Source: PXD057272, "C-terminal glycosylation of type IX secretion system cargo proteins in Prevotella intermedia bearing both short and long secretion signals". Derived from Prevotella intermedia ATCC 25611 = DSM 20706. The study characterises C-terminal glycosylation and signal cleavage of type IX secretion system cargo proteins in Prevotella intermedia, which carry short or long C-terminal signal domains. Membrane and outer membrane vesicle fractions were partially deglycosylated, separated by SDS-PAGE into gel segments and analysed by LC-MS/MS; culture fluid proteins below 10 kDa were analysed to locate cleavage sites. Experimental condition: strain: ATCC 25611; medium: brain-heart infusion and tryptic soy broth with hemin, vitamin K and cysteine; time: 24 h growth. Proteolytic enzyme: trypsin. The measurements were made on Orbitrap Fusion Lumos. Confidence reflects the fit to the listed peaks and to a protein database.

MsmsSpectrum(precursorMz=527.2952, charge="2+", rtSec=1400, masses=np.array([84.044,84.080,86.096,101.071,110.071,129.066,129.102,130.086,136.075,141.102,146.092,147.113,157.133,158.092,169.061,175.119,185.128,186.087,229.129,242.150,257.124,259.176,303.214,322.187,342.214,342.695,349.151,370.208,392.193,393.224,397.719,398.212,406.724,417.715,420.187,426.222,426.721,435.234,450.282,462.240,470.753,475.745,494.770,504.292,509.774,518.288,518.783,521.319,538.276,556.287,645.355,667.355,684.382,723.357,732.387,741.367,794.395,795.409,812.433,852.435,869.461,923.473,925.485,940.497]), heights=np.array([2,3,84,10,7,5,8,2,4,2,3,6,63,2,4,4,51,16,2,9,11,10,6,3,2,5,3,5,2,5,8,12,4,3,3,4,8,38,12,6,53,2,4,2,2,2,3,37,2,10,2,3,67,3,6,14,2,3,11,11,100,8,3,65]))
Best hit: IAGQYAFRK (near certain, 99%)
Mods: none
Theoretical neutral mass: 1052.5767 Da
Error: -0.8 ppm
Backbone bonds with an ion: 8 of 8
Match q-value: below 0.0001
Neutral mass: 1052.576 Da
Order taken from the database: none
Interpreted peaks:
* 869.461 = y7
* 86.096 = L/I immonium
* 684.382 = y5
* 940.497 = y8
* 157.133 = a2
* 470.753 = y8++
* 185.128 = b2
* 435.234 = y7++
* 521.319 = y4
* 186.087 = internal GQ
* 398.212 = y6-NH3++
* 450.282 = y3
* 852.435 = y7-NH3
* 812.433 = y6
* 257.124 = internal AGQ
* 101.071 = Q immonium
* 242.150 = b3
* 129.102 = y1-H2O
* 426.721 = y7-NH3++
* 923.473 = y8-NH3
* 147.113 = y1
* 462.240 = y8-NH3++
* 303.214 = y2
* 129.066 = internal AG
* 370.208 = b4
* 342.695 = y5++
* 406.724 = y6++
* 136.075 = Y immonium
* 84.080 = K-NH3 immonium
* 420.187 = internal AGQY
* 667.355 = y5-NH3
* 795.409 = y6-NH3
* 518.783 = precursor-NH3++
* 349.151 = internal GQY
* 130.086 = y1-NH3
* 538.276 = internal YAFR
* 342.214 = a4
* 158.092 = internal GQ-CO
* 84.044 = Q-NH3 immonium
* 518.288 = precursor-H2O++
* 504.292 = y4-NH3